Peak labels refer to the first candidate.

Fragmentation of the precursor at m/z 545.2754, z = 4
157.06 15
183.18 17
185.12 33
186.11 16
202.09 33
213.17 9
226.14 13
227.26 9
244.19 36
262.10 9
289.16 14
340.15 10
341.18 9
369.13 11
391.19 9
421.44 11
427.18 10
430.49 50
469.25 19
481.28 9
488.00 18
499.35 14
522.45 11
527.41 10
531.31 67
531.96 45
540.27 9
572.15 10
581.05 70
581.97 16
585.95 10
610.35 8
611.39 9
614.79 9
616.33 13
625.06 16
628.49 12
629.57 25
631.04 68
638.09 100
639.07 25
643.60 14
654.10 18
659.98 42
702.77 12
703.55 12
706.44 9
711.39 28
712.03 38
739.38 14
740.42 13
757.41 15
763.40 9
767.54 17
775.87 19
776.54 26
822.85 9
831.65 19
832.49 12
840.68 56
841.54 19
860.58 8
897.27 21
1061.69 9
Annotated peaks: 244.19 y2 +PK; 391.19 y3 +F; 616.33 y5 +PK; 430.49 y7++ +SR; 488.00 y8++ +D; 1061.69 y9 +S; 531.31 y9++; 581.05 y10++ +V; 638.09 y11++ +N; 711.39 y12++ +F; 775.87 y13++ +E; 840.68 y14++ +E; 897.27 y15++ +I; 631.04 y16+++ +P; 202.09 b2 +SN; 289.16 b3 +S; 499.35 b5 +PI; 628.49 b6 +E; 757.41 b7 +E; 226.14 y2-H2O; 369.13 b4-NH3; 481.28 b5-H2O; 610.35 b6-H2O; 739.38 b7-H2O; 659.98 y17+++ or b12++
Ranked matches: {"SNSPIEEFNVSDSRPKFPK": "99%"}
Modified residues: none
Formula: C96H148N26O32
Precursor mass error: -1.3 ppm
Intensity explained: 56%
Bond coverage: 14 of 18
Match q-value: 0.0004
From protein: tRNA synthetase class I (M) (Ccel_0205, B8I512)
Residues whose order the peaks leave open: S1-N2, S13-R14, P15-K16, P18-K19

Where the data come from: Proteins were subjected to digestion with trypsin. The peptide ions were fragmented by HCD; the mass spectrometer was LTQ Orbitrap Elite. Fragment masses are of low resolution, good to about 0.5 m/z.